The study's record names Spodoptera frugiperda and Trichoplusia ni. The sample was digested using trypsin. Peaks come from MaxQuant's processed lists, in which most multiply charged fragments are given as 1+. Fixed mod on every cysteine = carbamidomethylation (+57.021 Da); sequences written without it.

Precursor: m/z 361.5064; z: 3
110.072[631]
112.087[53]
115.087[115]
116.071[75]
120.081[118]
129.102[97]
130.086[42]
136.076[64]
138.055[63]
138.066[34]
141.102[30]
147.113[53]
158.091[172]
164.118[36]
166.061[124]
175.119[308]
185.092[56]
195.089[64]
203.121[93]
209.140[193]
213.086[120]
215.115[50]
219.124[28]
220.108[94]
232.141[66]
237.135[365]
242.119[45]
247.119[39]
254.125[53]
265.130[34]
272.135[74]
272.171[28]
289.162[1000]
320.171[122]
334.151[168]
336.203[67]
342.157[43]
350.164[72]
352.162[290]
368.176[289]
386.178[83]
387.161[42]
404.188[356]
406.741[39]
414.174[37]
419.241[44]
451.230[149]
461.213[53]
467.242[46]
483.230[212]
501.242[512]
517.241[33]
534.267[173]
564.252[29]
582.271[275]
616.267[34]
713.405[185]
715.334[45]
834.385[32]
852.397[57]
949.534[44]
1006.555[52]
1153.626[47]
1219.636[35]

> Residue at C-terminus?
R, that is, arginine.

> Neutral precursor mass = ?
1081.497 Da, from (m/z − 1.00728) × 3.

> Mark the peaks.
175.119 y1; 232.141 y2; 289.162 y3; 404.188 y4; 501.242 y5; 616.267 y6; 715.334 y7; 852.397 y8; 368.176 b3; 467.242 b4; 582.271 b5; 158.091 y1-NH3; 215.115 y2-NH3; 272.135 y3-NH3; 386.178 y4-H2O; 387.161 y4-NH3; 483.230 y5-H2O; 242.119 y5-H2O++; 834.385 y8-H2O; 350.164 b3-H2O; 203.121 a2; 185.092 DP-CO internal; 209.140 VH-CO internal; 213.086 DP internal; 237.135 VH internal; 336.203 VHV internal; 352.162 HVD internal; 451.230 VHVD internal; 110.072 imm H; 112.087 imm R-NH3

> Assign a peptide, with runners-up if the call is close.
MVHVDPDGGR
Chance of being right: 0.99

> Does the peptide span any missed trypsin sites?
None present.

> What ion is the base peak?
m/z 289.162 = y3; the last 3 residues (GGR), charge 1+.

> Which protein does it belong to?
RNA helicase (LOC118268544, A0A9R0F6Q9, Spodoptera frugiperda), residues 638 to 647 (not unique: other genes encoding it, 2).

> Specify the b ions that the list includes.
b3, b4 and b5.